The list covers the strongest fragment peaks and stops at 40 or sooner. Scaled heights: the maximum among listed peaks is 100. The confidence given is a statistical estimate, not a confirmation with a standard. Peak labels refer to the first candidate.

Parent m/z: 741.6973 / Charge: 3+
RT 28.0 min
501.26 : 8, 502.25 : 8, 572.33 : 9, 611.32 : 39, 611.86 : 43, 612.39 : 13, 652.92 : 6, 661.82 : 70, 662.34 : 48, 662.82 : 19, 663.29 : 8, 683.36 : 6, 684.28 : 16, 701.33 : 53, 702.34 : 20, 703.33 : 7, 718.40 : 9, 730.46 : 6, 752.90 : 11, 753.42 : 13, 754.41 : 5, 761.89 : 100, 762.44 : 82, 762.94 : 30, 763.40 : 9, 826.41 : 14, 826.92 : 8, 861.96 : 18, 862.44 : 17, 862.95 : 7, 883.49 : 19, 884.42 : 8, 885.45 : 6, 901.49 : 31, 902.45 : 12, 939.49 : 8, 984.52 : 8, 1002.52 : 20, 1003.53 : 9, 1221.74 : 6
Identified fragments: 753.42: y6 | 939.49: y8 | 1221.74: y11 | 611.32: y11(2+) | 661.82: y12(2+) | 718.40: y13(2+) | 761.89: y14(2+) | 826.41: y15(2+) | 861.96: y16(2+) | 501.26: b5 | 572.33: b6 | 701.33: b7 | 901.49: b9 | 1002.52: b10 | 652.92: y12-H2O(2+) | 752.90: y14-H2O(2+) | 683.36: b7-H2O | 684.28: b7-NH3 | 883.49: b9-H2O | 984.52: b10-H2O | 702.34: b7 13C | 754.41: y6 13C | 902.45: b9 13C | 1003.53: b10 13C
Suggested sequence: ASNEVAESITPNADATQYTIK [90%]
PTMs: none | Elemental formula: C94H151N25O37 | Mass error: -0.1 ppm | Intensity explained: 62% | Bond coverage: 8 of 20 | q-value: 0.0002 | Organism: Bifidobacterium longum

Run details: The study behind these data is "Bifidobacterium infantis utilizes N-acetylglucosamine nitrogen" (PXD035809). The study's record names Bifidobacterium longum subsp. infantis and Bifidobacterium longum subsp. infantis ATCC 15697 = JCM 1222 = DSM 20088. Experimental condition: strain: ATCC 15697 (UMA 272); material: cells; medium: modified MRS with L-cysteine 0.03% only; time: mid-exponential phase. Protease for the digest: trypsin. Mass spectrometer used: Orbitrap Fusion. Fragment m/z values are accurate only to about 0.5.